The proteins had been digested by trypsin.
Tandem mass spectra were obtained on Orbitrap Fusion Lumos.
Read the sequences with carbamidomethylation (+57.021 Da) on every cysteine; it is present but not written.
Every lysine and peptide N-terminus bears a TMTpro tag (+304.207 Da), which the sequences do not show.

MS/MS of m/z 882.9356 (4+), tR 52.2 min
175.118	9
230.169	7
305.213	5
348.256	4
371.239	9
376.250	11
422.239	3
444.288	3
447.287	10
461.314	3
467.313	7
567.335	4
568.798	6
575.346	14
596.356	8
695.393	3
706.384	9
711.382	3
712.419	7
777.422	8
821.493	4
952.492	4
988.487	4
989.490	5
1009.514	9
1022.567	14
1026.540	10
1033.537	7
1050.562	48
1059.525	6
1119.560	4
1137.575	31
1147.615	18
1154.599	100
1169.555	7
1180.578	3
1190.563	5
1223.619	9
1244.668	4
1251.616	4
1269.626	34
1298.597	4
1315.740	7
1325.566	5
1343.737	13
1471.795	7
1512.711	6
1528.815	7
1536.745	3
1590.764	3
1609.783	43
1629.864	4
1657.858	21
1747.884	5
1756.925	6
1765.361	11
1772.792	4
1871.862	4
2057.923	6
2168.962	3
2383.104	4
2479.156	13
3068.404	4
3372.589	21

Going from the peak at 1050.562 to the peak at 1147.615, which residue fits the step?
The step is 97.053; proline (P) has residue mass 97.053 and matches it.

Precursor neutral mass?
3527.713 Da, i.e. (m/z − 1.00728) × 4.

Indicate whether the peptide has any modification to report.
Reportable modification: yes; deamidation on N19.

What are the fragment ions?
* 175.118 = y1 +R
* 371.239 = y3 +PV
* 712.419 = y6 +QGR
* 1026.540 = y10
* 1154.599 = y11 +Q
* 1269.626 = y12 +N(deam)
* 1512.711 = y15 +GAD
* 1772.792 = y17 +ME
* 1871.862 = y18 +V
* 2057.923 = y20 +GE
* 2479.156 = y24
* 3068.404 = y29
* 461.314 = b1 +R
* 1050.562 = b6
* 1147.615 = b7 +P
* 1244.668 = b8 +P
* 1343.737 = b9 +V
* 1471.795 = b10 +Q
* 1528.815 = b11 +G
* 1657.858 = b12 +E
* 1756.925 = b13 +V
* 567.335 = y5-NH3
* 695.393 = y6-NH3
* 952.492 = y9-NH3
* 1009.514 = y10-NH3
* 1137.575 = y11-NH3
* 568.798 = y11-H2O 2+
* 1251.616 = y12-H2O
* 2168.962 = y21-NH3
* 1033.537 = b6-NH3
* 1022.567 = a6
* 1315.740 = a9
* 1629.864 = a12
* 422.239 = internal-PPVQ
* 305.213 = whole tag

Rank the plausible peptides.
RPQYSNPPVQGEVMEGADN(deam)QGAGEQGRPVR - 99%

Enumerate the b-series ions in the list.
b1, b6, b7, b8, b9, b10, b11, b12 and b13.

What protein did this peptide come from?
Y-box-binding protein 1 (Ybx1, P62960), residues 203 to 232.

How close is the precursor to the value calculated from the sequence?
By calculation the m/z is 882.9357, which means an error of -0.1 ppm.

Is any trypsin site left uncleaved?
Missed cleavages: none.